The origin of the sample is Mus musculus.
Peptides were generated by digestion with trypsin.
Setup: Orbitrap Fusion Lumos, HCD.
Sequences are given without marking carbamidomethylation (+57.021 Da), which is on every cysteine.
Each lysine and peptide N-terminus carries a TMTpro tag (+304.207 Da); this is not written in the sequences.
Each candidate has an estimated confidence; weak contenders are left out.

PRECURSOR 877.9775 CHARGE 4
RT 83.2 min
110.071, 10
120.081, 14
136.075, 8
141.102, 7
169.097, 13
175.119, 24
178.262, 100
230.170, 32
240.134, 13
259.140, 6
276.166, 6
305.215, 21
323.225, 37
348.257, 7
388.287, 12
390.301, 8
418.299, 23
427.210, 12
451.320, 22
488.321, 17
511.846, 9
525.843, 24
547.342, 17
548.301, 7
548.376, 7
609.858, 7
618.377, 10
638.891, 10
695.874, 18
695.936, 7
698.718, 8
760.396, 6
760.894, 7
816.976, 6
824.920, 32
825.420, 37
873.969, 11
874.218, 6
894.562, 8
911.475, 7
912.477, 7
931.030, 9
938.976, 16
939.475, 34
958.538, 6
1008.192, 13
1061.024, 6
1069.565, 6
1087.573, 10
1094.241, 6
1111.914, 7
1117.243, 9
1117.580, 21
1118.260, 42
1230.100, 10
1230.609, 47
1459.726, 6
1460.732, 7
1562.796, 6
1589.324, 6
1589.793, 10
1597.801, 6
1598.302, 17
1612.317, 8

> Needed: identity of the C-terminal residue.
That is arginine (R).

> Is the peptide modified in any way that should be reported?
No modifications to list.

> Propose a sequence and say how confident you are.
LEAKPELQDLDEEFRENNIEIVTR 0.99

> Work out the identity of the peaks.
ion	m/z
y1	175.119
y2	276.166
y4	488.321
y8	958.538
y9	1087.573
y11^2	695.874
y12^2	760.396
y13^2	824.920
y15^2	938.976
y20^2	1230.100
b1	418.299
b2	547.342
b3	618.377
b4^2	525.843
b6^2	638.891
b9^2	816.976
b11^2	931.030
y2-17	259.140
y9-18	1069.565
a1	390.301
immonium F	120.081
intact tag	305.215
y12^2 isotope	760.894
y13^2 isotope	825.420
y15^2 isotope	939.475